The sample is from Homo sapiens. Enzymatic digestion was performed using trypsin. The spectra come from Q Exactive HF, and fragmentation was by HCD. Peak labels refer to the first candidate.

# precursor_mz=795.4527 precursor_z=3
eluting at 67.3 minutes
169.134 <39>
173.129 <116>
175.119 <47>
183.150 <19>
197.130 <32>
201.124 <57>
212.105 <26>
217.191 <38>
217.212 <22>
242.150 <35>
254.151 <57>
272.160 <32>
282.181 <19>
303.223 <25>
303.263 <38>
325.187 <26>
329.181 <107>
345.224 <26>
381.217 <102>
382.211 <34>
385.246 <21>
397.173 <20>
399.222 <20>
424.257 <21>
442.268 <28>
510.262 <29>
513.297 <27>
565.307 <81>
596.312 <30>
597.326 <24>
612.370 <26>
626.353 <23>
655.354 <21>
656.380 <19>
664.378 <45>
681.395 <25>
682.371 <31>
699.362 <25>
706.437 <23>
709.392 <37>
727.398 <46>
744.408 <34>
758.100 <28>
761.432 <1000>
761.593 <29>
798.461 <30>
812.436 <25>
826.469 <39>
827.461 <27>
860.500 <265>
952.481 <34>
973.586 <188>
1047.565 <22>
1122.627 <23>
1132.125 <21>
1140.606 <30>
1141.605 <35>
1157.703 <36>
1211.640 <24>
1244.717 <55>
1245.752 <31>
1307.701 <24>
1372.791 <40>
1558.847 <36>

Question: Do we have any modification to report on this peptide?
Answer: Yes, it carries propionylation on K13.

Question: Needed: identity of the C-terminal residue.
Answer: R (arginine).

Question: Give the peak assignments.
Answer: 175.119 -> y1 +R; 345.224 -> y3 +GI; 565.307 -> y5 +GY; 664.378 -> y6 +V; 761.432 -> y7 +P; 381.217 -> y7²⁺; 860.500 -> y8 +V; 973.586 -> y9 +L; 1157.703 -> y10 +K[+56.0262]; 1372.791 -> y13 +GAS; 201.124 -> b2 +SI; 329.181 -> b3 +Q; 442.268 -> b4 +L; 727.398 -> b7 +DGL; 826.469 -> b8 +V; 1140.606 -> b11 +WGA; 744.408 -> y7-NH3; 424.257 -> b4-H2O; 596.312 -> b6-H2O; 709.392 -> b7-H2O; 173.129 -> a2; 169.134 -> int. VP-CO; 197.130 -> int. VP; 242.150 -> int. IQ; 254.151 -> int. PVG; 272.160 -> int. SK[+56.0262]; 385.246 -> int. SK[+56.0262]L; 399.222 -> int. LDGL; 1141.605 -> b11+i

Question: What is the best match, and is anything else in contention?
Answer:
1. SIQLDGLVWGASK[+56.0262]LVPVGYGIR (prob. 90%)